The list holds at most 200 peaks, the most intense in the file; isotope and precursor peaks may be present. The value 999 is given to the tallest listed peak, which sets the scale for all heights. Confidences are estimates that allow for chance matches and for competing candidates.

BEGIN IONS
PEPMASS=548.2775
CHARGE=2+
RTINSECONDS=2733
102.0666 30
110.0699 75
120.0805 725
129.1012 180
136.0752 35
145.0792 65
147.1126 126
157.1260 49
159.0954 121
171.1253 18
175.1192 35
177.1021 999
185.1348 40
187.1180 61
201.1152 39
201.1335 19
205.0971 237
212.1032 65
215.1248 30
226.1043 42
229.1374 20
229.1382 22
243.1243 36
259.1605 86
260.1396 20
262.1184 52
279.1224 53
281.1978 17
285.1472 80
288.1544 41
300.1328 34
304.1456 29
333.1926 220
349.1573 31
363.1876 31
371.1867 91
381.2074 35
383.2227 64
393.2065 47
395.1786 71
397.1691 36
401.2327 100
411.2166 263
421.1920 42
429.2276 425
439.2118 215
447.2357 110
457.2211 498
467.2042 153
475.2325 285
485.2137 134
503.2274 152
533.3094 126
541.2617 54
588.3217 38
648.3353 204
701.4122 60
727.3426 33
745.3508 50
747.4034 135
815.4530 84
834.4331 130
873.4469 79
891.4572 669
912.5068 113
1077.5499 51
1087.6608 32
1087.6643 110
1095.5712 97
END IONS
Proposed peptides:
1) GFGSVDSLWK (prob. 0.99)
Mods: none
Elemental formula: C51H74N12O15
Calculated monoisotopic mass: 1094.5397 Da
Bonds covered: 7 of 9
Neutral mass: 1094.540 Da
Order taken from the database: G1-F2, S7-L8
Fragment matches: 147.1126: y1 | 333.1926: y2 | 533.3094: y4 | 648.3353: y5 | 747.4034: y6 | 834.4331: y7 | 891.4572: y8 | 205.0971: b2 | 262.1184: b3 | 129.1012: y1-H2O | 873.4469: y8-H2O | 745.3508: b8-H2O | 177.1021: a2 | 120.0805: immonium F

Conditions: Peptides were generated by digestion with trypsin.